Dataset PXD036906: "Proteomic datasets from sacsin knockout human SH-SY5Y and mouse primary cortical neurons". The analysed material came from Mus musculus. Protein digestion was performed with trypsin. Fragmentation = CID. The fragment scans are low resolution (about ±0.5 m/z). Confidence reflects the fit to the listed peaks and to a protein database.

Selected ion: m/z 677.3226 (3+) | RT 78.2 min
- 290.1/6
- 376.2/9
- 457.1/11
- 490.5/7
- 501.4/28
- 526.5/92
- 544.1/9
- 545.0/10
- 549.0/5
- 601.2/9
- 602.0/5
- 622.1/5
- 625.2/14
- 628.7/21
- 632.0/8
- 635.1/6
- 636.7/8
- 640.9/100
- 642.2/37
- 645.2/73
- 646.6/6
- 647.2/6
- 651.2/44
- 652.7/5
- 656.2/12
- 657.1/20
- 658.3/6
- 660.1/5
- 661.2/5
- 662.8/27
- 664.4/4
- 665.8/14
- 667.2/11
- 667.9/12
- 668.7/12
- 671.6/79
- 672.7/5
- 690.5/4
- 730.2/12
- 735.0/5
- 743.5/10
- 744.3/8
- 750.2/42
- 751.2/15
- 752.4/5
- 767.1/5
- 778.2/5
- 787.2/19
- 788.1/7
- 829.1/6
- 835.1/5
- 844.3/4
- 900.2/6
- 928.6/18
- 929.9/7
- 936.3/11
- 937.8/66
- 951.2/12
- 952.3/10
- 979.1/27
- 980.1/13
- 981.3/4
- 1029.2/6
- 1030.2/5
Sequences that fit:
  [+229.1629]-NQYDNDVTVWSPQGR + a sodium ion in place of a proton (+21.982 Da) (site open), 90%
Protein match: Proteasome subunit alpha type-1 (Psma1, Q9R1P4)
Measured neutral mass: 2028.946 Da
Peak identities:
- y4, 457.1
- y5, 544.1
- b8 2+, 601.2
- b3, 635.1
- y11 2+, 640.9
- b9 2+, 651.2
- parent-H2O 3+, 671.6
- y6, 730.2
- b4, 750.2
- b4 M+1, 751.2
- b11 2+, 787.2
- b14 2+, 928.6